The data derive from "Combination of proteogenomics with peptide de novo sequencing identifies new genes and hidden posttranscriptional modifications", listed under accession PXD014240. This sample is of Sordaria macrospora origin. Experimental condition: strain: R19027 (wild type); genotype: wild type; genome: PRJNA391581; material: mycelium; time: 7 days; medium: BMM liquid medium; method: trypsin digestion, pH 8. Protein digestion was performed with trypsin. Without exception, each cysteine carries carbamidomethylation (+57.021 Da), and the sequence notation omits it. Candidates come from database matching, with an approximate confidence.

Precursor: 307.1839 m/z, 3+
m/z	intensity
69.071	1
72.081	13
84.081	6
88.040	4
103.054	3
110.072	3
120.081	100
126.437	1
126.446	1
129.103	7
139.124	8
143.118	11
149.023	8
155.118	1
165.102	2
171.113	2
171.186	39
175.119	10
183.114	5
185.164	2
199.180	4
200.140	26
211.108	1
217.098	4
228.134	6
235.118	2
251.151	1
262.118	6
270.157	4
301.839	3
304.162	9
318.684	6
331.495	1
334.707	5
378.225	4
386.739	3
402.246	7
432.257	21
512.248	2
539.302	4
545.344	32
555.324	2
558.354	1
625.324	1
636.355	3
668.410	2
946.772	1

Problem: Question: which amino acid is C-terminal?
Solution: Arginine [R].

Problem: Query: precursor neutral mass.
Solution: Computed: 918.530 Da. Method: (m/z − 1.00728) × 3.

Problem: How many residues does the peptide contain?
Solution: It has 7 residues.

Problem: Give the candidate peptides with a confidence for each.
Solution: FNIIKER, probability 0.99

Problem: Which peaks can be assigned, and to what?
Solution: immonium F 120.081 | y4 545.344 | internal NI-CO 200.140 | y3 432.257 | y1 175.119 | y2 304.162 | b2 262.118 | internal NI 228.134 | immonium K-NH3 84.081 | y6-NH3++ 378.225 | y6++ 386.739